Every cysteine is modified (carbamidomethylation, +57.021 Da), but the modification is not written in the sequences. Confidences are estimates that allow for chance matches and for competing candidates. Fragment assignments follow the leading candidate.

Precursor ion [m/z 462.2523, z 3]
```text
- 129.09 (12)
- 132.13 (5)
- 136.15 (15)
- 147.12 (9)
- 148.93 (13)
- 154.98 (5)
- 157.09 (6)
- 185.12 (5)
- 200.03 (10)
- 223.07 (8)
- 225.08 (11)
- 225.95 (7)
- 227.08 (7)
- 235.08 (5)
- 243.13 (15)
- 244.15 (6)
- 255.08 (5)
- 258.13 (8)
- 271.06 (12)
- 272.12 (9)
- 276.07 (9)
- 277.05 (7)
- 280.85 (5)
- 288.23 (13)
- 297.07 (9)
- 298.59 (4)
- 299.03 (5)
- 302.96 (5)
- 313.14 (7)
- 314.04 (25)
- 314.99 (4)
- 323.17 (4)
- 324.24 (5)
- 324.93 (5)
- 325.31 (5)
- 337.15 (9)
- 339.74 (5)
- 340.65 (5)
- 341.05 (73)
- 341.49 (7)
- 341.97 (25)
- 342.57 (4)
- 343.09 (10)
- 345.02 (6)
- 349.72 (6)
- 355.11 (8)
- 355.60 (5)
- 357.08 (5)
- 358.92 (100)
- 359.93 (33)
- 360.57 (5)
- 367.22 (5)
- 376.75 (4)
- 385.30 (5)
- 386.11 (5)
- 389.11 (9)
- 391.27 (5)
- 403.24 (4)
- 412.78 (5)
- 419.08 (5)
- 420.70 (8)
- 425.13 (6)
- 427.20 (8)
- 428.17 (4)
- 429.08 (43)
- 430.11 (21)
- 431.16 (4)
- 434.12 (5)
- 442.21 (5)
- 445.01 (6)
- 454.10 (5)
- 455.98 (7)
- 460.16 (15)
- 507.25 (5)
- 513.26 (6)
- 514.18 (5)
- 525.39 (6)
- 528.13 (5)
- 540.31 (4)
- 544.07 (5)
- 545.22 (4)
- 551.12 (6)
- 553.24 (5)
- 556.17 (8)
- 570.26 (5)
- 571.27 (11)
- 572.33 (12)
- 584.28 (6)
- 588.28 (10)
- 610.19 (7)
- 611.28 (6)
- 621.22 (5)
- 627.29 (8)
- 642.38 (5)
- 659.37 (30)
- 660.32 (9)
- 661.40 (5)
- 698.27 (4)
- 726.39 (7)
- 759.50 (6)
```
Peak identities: [(147.12, "y1"), (276.07, "y2"), (389.11, "y3"), (460.16, "y4"), (588.28, "y5"), (659.37, "y6"), (243.13, "b2"), (427.20, "b4"), (556.17, "b5"), (627.29, "b6"), (726.39, "b7"), (129.09, "y1-H2O"), (258.13, "y2-H2O"), (571.27, "y5-NH3"), (225.08, "b2-H2O"), (297.07, "b3-NH3"), (314.04, "b3 or b6(2+)"), (660.32, "y6 13C")]
Interpretation: NQAIEAVAQALEK 99%
Chemical formula: C59H101N17O21
Calculated mass: 1383.7358 Da
Error: -0.5 ppm
Backbone bonds with an ion: 10 of 12
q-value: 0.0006
Protein: Gamma-glutamyl phosphate reductase (proA, Q112S1)
Protein positions: 30-42
Precursor neutral mass: 1383.735 Da

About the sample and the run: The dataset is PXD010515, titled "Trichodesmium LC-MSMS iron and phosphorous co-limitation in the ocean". The material is from Trichodesmium erythraeum IMS101. Conditions of this sample: strain: IMS101. The digestion used trypsin. Instrument for these spectra: Orbitrap Fusion. The fragment scans are low resolution (about ±0.5 m/z).